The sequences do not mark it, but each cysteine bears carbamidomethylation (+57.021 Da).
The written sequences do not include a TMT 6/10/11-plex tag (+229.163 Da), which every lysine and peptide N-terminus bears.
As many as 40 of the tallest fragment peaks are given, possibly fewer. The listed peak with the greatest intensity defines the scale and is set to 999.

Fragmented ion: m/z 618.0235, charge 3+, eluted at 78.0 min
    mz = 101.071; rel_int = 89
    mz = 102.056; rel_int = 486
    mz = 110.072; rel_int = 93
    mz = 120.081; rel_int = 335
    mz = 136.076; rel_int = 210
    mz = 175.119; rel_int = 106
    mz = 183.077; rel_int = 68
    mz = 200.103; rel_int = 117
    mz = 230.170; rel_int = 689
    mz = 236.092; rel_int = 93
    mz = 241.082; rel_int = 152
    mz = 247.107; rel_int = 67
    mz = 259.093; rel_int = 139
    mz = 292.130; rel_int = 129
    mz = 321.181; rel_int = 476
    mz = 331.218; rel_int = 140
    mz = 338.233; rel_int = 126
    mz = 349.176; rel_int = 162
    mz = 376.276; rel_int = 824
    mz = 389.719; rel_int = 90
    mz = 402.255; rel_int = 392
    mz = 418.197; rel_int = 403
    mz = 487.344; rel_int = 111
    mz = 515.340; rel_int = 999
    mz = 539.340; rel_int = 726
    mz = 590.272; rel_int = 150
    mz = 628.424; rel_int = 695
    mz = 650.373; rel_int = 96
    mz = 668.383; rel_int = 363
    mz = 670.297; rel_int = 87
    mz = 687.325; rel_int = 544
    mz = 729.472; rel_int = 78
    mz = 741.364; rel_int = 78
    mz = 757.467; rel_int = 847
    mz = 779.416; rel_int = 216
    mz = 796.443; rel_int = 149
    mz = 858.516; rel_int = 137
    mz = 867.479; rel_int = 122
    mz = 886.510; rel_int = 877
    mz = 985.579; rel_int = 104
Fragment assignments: 376.276 [y1], 539.340 [y2], 668.383 [y3], 796.443 [y4], 867.479 [y5], 331.218 [b1], 402.255 [b2], 515.340 [b3], 628.424 [b4], 757.467 [b5], 886.510 [b6], 985.579 [b7], 650.373 [y3-H2O], 779.416 [y4-NH3], 389.719 [y4-H2O^2], 487.344 [a3], 729.472 [a5], 858.516 [a6], 200.103 [int. AQ], 241.082 [int. EE-H2O], 259.093 [int. EE], 101.071 [immonium Q], 102.056 [immonium E], 136.076 [immonium Y], 230.170 [cleaved tag]
First choice: TALIEEVAQEYK
Assignment confidence: very strong
Modifications: only the fixed ones; Molecular formula: C78[13C]8H140N16[15N]2O26; Theoretical neutral mass: 1851.0395 Da; Mass error: +4.9 ppm; Backbone bonds with an ion: 11 of 11; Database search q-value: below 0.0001; Measured neutral mass: 1851.049 Da; Order not fixed by the main ion series: none

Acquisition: The sample is from Mus musculus. Recorded for this sample: material: skeletal muscle. For digestion, trypsin was used. The instrument used was Q Exactive HF.